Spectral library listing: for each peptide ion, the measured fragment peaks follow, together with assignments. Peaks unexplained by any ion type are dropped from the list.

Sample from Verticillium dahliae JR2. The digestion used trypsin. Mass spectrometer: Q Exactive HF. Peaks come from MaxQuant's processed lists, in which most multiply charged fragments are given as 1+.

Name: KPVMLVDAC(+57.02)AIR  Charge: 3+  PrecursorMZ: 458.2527
[133.0428, 8] C(cam) immonium
[158.0926, 5] y1-NH3
[169.1331, 7] internal PV-CO
[175.1197, 30] y1
[197.1290, 12] internal PV
[204.0802, 5] internal AC(+57.02)-CO
[215.1024, 4] internal VD
[226.1548, 8] b2
[232.0753, 7] internal AC(+57.02)
[260.1386, 5] y4++
[271.1761, 6] y2-NH3
[288.2030, 17] y2
[303.1111, 4] internal AC(+57.02)A
[307.2134, 14] b3-H2O
[325.2237, 17] b3
[328.1674, 15] internal PVM
[342.2120, 5] y3-NH3
[359.2400, 48] y3
[418.1399, 4] internal DAC(+57.02)A
[441.2536, 12] internal PVML
[456.2645, 37] b4
[502.2419, 6] y4-NH3
[519.2720, 67] y4
[541.3538, 6] a5
[569.3489, 100] b5
[590.3088, 53] y5
[668.4139, 13] b6
[687.3196, 6] y6-H2O
[705.3350, 76] y6
[783.4399, 19] b7
[804.3978, 5] y7
[854.4837, 4] b8
Probability: 0.99

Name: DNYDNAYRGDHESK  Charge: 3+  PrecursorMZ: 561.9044
[129.1027, 62] y1-H2O
[130.0865, 17] y1-NH3
[136.0760, 55] Y immonium
[147.1130, 26] y1
[202.0823, 18] a2
[212.0669, 23] b2-H2O
[213.0512, 27] b2-NH3
[216.1339, 14] y2-H2O
[230.0774, 58] b2
[234.1450, 70] y2
[267.1091, 15] internal HE
[345.1776, 22] y3-H2O
[496.2330, 15] y8++
[500.2476, 32] y4
[579.7692, 13] y10-H2O++
[580.2623, 17] y10-NH3++
[637.2812, 13] y11-H2O++
[637.7723, 16] y11-NH3++
[727.8179, 78] y12++
[1062.4980, 21] y9
[1176.5417, 82] y10
[1291.5657, 100] y11
[1436.6132, 21] y12-H2O
Probability: 0.99

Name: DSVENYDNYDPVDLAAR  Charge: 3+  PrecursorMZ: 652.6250
[136.0759, 21] Y immonium
[158.0923, 2] y1-NH3
[169.1341, 8] internal PV-CO
[175.0716, 3] a2
[175.1195, 8] y1
[197.1288, 5] internal PV
[201.1236, 4] internal VE-CO
[203.0664, 4] b2
[229.1171, 5] internal VE
[230.0776, 3] internal DN
[244.0925, 2] internal EN
[250.1182, 5] internal NY-CO
[278.1144, 4] internal NY
[279.0974, 6] internal YD
[284.1255, 9] b3-H2O
[302.1353, 3] b3
[312.1556, 6] internal DPV
[317.1930, 5] y3
[393.1400, 5] internal NYD
[430.2775, 23] y4
[431.1767, 2] b4
[528.1967, 3] b5-NH3
[528.2791, 2] y5-NH3
[545.3052, 38] y5
[644.3740, 18] y6
[691.2626, 2] b6-NH3
[708.2854, 3] b6
[741.4271, 100] y7
[856.4567, 14] y8
[1019.5100, 2] y9
Probability: 0.99

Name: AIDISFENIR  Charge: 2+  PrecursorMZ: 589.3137
[84.0448, 5] E-H2O immonium
[86.0970, 64] L/I immonium
[102.0551, 2] E immonium
[120.0812, 13] F immonium
[157.1336, 91] a2
[158.0925, 4] y1-NH3
[175.1193, 16] y1
[183.1132, 2] internal IS-H2O
[185.1285, 40] b2
[201.1234, 26] internal IS
[229.1180, 13] internal ID
[271.1760, 2] y2-NH3
[288.2023, 6] y2
[300.1553, 57] b3
[316.1480, 5] internal DIS
[402.2462, 11] y3
[531.2892, 10] y4
[678.3580, 29] y5
[765.3893, 100] y6
[878.4728, 34] y7
[975.4927, 2] y8-H2O
[993.5017, 81] y8
Probability: 0.99